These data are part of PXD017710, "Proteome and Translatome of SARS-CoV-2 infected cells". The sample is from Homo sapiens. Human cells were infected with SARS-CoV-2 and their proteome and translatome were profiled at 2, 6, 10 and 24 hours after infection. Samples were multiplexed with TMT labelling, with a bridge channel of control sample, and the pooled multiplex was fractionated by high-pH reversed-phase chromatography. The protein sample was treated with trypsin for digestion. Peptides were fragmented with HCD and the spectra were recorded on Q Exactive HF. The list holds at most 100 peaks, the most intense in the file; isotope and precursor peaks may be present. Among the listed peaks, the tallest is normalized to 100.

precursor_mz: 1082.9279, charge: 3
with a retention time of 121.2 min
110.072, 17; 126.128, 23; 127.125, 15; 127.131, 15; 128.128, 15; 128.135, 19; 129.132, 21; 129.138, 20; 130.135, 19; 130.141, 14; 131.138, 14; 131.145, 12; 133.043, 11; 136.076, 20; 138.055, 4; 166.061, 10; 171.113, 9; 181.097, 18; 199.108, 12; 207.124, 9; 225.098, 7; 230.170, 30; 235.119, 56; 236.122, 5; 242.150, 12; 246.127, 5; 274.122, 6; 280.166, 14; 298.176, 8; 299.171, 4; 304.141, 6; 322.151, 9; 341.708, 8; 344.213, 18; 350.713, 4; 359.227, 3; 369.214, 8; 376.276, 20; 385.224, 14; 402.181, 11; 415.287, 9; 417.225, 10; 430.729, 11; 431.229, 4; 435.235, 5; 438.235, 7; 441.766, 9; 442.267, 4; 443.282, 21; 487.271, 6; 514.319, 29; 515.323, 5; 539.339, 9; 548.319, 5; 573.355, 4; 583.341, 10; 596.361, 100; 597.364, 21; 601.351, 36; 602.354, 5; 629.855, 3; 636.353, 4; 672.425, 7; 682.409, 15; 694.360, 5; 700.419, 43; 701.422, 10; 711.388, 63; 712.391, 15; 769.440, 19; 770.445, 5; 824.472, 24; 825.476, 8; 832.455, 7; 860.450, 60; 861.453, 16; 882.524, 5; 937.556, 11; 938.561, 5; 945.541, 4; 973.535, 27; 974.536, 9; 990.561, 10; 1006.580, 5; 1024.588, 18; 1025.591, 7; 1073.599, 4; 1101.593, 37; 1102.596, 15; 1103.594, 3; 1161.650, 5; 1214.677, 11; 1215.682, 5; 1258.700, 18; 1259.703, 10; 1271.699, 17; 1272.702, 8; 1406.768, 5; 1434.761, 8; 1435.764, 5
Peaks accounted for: 376.276 y1 +K(tmt), 539.339 y2 +Y, 596.361 y3 +G, 711.388 y4 +N(deam), 824.472 y5 +I, 937.556 y6 +I, 1024.588 y7 +S, 1161.650 y8 +H, 1258.700 y9 +P, 629.855 y9++, 1073.599 y18++, 344.213 b1 +(tmt)-N, 443.282 b2 +V, 514.319 b3 +A, 601.351 b4 +S, 700.419 b5 +V, 860.450 b6 +C(cam), 973.535 b7 +L, 1101.593 b8 +Q, 1214.677 b9 +I, 1271.699 b10 +G, 1434.761 b11 +Y, 694.360 y4-NH3, 1006.580 y7-H2O, 583.341 b4-H2O, 682.409 b5-H2O, 415.287 a2, 573.355 a4, 672.425 a5, 832.455 a6, 945.541 a7, 1406.768 a11, 171.113 int(VA), 181.097 int(PT-H2O), 199.108 int(PT), 207.124 int(PH-CO), 225.098 int(HS), 235.119 int(PH), 242.150 int(LQ), 246.127 int(C(cam)L-CO), 274.122 int(C(cam)L), 280.166 int(PTV-H2O), 298.176 int(PTV), 299.171 int(QIG), 304.141 int(PHS-H2O), 322.151 int(PHS), 369.214 int(PTVA), 402.181 int(C(cam)LQ), 431.229 int(IGYP), 435.235 int(PHSI), 548.319 int(PHSII), 110.072 H immonium, 133.043 C(cam) immonium, 136.076 Y immonium, 230.170 whole tag, 126.128 reporter, 127.125 reporter, 127.131 reporter, 128.128 reporter, 128.135 reporter, 129.132 reporter, 129.138 reporter, 130.135 reporter, 130.141 reporter, 131.138 reporter, 131.145 reporter, 236.122 int(PH) M+1, 515.323 b3 M+1, 597.364 y3 M+1, 602.354 b4 M+1, 701.422 b5 M+1, 712.391 y4 M+1, 825.476 y5 M+1, 861.453 b6 M+1, 938.561 y6 M+1, 974.536 b7 M+1, 1025.591 y7 M+1, 1102.596 b8 M+1, 1103.594 b8 M+2, 1215.682 b9 M+1, 1259.703 y9 M+1, 1272.702 b10 M+1, 1435.764 b11 M+1
Match: (tmt)-NVASVC(cam)LQIGYPTVASVPHSIIN(deam)GYK(tmt) (near certain, 99%)
Theoretical neutral mass: 3245.7524 Da | Bonds covered: 20 of 25 | Protein's organism: Homo sapiens | Order taken from the database: P12-V17